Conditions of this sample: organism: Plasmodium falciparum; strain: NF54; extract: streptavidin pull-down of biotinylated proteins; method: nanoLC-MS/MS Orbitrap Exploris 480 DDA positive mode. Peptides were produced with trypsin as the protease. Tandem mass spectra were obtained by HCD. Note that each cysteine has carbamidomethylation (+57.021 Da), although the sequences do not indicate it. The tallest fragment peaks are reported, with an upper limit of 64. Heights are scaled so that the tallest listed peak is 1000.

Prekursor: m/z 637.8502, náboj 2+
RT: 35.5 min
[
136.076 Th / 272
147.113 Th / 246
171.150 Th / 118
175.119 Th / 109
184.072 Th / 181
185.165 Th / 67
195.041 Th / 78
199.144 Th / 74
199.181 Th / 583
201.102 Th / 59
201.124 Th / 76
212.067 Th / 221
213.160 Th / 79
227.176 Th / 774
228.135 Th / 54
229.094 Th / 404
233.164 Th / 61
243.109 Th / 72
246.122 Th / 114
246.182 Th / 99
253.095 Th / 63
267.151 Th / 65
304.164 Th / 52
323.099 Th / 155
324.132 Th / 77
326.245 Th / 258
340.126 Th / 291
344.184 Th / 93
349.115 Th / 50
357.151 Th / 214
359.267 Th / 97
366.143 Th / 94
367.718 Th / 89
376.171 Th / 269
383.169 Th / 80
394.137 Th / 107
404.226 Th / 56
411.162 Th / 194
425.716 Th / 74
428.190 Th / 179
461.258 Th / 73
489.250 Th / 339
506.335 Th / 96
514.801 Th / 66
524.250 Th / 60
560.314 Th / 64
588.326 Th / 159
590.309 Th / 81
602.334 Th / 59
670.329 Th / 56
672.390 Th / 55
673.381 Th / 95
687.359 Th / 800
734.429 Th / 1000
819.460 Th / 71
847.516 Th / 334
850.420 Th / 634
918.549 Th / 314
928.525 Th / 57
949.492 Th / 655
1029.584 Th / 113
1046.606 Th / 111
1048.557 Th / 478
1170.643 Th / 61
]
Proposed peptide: NNQALPMFLVK
Reliability: 99%
Other possibilities: n/a
Modified residues: none; Formula: C58H95N15O15S; Mass error: +0.4 ppm; Explained intensity: 40%; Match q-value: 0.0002
Assignments: y(1) at 147.113, b(2)-NH3 at 212.067, b(2) at 229.094, y(2) at 246.182, b(3)-NH3 at 340.126, b(3) at 357.151, y(3) at 359.267, y(6)^2 at 367.718, internal PMF at 376.171, b(4)-NH3 at 411.162, b(4) at 428.190, internal LPMF at 489.250, y(4) at 506.335, b(5)-NH3 at 524.250, internal PMFLV at 588.326, y(6) at 734.429, y(7) at 847.516, y(8) at 918.549, y(9)-NH3 at 1029.584, y(9) at 1046.606